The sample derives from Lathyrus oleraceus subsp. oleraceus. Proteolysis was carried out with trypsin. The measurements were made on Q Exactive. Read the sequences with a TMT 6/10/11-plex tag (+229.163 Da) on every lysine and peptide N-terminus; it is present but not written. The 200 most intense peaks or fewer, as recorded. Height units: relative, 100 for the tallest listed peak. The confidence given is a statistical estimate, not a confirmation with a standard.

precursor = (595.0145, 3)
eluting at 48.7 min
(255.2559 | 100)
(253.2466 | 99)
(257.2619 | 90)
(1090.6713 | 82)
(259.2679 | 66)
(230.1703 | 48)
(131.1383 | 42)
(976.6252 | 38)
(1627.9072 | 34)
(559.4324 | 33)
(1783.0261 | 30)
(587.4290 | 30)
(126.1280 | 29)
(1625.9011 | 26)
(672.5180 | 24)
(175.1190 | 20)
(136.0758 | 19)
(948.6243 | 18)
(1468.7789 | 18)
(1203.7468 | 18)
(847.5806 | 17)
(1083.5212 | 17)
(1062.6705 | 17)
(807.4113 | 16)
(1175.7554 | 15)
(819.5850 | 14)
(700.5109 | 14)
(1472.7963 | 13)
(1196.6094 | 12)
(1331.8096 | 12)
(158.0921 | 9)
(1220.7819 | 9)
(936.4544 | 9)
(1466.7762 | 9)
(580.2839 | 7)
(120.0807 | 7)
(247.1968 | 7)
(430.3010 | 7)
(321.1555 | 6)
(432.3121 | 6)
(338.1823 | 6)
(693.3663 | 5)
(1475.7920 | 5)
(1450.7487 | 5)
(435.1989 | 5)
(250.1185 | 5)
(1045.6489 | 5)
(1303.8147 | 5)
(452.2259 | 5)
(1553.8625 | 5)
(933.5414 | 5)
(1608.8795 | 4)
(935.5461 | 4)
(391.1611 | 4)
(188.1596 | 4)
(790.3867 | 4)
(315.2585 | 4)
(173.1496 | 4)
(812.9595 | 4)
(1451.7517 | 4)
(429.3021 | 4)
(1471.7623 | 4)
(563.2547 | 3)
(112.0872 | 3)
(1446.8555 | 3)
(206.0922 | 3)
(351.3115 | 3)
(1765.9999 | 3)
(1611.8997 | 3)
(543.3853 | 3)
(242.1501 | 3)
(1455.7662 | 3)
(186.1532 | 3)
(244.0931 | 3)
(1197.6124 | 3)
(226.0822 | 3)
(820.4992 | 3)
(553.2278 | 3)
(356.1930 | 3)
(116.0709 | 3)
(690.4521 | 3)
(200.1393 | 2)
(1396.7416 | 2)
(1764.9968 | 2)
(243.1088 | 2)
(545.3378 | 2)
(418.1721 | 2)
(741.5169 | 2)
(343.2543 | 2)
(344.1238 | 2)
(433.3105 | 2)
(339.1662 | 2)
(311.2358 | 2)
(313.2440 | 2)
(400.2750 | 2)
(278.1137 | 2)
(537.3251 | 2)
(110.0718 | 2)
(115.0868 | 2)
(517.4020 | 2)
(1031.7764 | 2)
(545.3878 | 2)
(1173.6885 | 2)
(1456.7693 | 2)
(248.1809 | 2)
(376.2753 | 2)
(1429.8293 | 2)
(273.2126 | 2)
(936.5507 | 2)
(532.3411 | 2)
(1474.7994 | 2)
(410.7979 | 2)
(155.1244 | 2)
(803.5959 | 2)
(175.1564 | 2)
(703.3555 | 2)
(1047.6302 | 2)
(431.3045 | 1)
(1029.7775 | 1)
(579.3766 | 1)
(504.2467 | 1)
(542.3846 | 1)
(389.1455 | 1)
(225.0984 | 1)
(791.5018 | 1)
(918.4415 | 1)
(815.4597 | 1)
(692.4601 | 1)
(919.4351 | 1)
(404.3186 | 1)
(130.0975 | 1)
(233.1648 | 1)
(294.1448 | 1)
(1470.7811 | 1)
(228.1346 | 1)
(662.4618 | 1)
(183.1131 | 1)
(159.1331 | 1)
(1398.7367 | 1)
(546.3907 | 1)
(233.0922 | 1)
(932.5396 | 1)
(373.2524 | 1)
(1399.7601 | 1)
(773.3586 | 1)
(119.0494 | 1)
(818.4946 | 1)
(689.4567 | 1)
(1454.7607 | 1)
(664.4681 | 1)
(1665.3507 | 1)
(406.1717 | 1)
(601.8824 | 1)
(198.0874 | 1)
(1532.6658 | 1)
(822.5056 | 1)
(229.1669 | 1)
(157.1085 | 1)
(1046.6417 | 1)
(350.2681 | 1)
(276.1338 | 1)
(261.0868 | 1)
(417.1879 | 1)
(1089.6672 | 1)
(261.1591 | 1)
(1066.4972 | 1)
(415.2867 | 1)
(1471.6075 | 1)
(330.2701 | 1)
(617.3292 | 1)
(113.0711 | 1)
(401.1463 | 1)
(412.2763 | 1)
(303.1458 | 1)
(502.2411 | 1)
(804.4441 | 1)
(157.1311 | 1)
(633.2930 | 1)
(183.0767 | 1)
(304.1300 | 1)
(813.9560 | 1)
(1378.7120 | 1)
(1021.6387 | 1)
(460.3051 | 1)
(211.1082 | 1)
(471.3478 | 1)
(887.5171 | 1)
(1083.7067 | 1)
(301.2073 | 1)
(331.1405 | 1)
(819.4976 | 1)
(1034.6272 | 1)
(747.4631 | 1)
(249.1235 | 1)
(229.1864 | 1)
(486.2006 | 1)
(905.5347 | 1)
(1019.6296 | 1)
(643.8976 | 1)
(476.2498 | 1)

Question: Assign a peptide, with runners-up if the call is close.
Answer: KIFENLQNYR
Match confidence: very strong

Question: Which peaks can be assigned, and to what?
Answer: 112.0872: R-NH3 immonium, 120.0807: F immonium, 126.1280: reporter, 131.1383: reporter, 136.0758: Y immonium, 157.1085: y1-H2O, 158.0921: y1-NH3, 175.1190: y1, 230.1703: whole tag, 321.1555: y2-NH3, 338.1823: y2, 356.1930: internal NLQ, 391.1611: internal FEN, 406.1717: internal QNY, 415.2867: b3-H2O^2, 435.1989: y3-NH3, 452.2259: y3, 504.2467: internal IFEN, 537.3251: b5-NH3^2, 559.4324: a1, 563.2547: y4-NH3, 580.2839: y4, 587.4290: b1, 672.5180: a2, 693.3663: y5, 700.5109: b2, 790.3867: y6-NH3, 807.4113: y6, 819.5850: a3, 847.5806: b3, 918.4415: y7-H2O, 936.4544: y7, 948.6243: a4, 976.6252: b4, 1062.6705: a5, 1066.4972: y8-NH3, 1083.5212: y8, 1090.6713: b5, 1175.7554: a6, 1196.6094: y9, 1197.6124: y9 iso1, 1203.7468: b6, 1303.8147: a7, 1331.8096: b7, 1783.0261: p